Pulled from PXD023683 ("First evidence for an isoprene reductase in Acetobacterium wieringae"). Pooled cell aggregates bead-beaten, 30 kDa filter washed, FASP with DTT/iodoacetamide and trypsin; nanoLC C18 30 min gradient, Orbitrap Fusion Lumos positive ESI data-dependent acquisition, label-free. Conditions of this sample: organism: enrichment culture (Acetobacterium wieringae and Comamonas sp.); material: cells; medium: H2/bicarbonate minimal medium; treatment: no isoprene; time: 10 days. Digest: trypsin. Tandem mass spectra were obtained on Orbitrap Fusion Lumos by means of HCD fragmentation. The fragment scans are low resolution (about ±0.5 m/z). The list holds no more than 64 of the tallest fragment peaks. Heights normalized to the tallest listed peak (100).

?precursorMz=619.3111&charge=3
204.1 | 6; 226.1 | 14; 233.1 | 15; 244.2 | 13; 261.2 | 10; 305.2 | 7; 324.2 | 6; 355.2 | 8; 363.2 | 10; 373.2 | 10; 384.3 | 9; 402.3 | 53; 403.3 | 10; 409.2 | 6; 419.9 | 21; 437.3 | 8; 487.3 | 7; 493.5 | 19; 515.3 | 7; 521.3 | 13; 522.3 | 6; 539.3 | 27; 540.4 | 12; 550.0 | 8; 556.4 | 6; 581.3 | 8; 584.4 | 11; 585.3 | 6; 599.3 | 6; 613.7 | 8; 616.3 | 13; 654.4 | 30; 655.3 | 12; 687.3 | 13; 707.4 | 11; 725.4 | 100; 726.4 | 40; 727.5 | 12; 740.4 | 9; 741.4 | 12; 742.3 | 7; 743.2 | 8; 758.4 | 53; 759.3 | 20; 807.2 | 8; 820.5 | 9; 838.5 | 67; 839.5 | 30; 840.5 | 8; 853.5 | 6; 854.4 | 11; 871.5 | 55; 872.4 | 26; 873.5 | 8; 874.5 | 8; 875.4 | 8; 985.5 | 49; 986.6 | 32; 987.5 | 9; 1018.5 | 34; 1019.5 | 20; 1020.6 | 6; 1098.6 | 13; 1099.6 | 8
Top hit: DKENEAALFIADHPTGK
Estimated probability: 0.99
Other possibilities: -
Elemental formula: C81H126N22O28
Share of listed intensity explained: 86%
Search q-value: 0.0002
Neutral mass: 1854.911 Da
Labelled peaks:
204.1 | 6 "y2"; 226.1 | 14 "b2-H2O"; 233.1 | 15 "?"; 244.2 | 13 "b2"; 261.2 | 10 "?"; 305.2 | 7 "y3"; 324.2 | 6 "?"; 355.2 | 8 "b3-H2O"; 363.2 | 10 "y7²⁺"; 373.2 | 10 "b3"; 384.3 | 9 "y4-H2O"; 402.3 | 53 "y4"; 403.3 | 10 "y4 iso1"; 409.2 | 6 "?"; 419.9 | 21 "y8²⁺"; 437.3 | 8 "?"; 487.3 | 7 "b4"; 493.5 | 19 "y9²⁺"; 515.3 | 7 "?"; 521.3 | 13 "y5-H2O"; 522.3 | 6 "?"; 539.3 | 27 "y5"; 540.4 | 12 "y5 iso1"; 550.0 | 8 "y10²⁺"; 556.4 | 6 "?"; 581.3 | 8 "y16³⁺"; 584.4 | 11 "?"; 585.3 | 6 "?"; 599.3 | 6 "b5-NH3"; 613.7 | 8 "prec-H2O³⁺"; 616.3 | 13 "b5"; 654.4 | 30 "y6"; 655.3 | 12 "y6 iso1"; 687.3 | 13 "b6"; 707.4 | 11 "y7-H2O"; 725.4 | 100 "y7"; 726.4 | 40 "y7 iso1"; 727.5 | 12 "?"; 740.4 | 9 "b7-H2O"; 741.4 | 12 "b7-NH3"; 742.3 | 7 "?"; 743.2 | 8 "?"; 758.4 | 53 "b7"; 759.3 | 20 "b7 iso1"; 807.2 | 8 "y15²⁺"; 820.5 | 9 "y8-H2O"; 838.5 | 67 "y8"; 839.5 | 30 "y8 iso1"; 840.5 | 8 "?"; 853.5 | 6 "b8-H2O"; 854.4 | 11 "b8-NH3"; 871.5 | 55 "b8"; 872.4 | 26 "b8 iso1"; 873.5 | 8 "?"; 874.5 | 8 "?"; 875.4 | 8 "?"; 985.5 | 49 "y9"; 986.6 | 32 "y9 iso1"; 987.5 | 9 "?"; 1018.5 | 34 "b9"; 1019.5 | 20 "b9 iso1"; 1020.6 | 6 "?"; 1098.6 | 13 "y10"; 1099.6 | 8 "y10 iso1"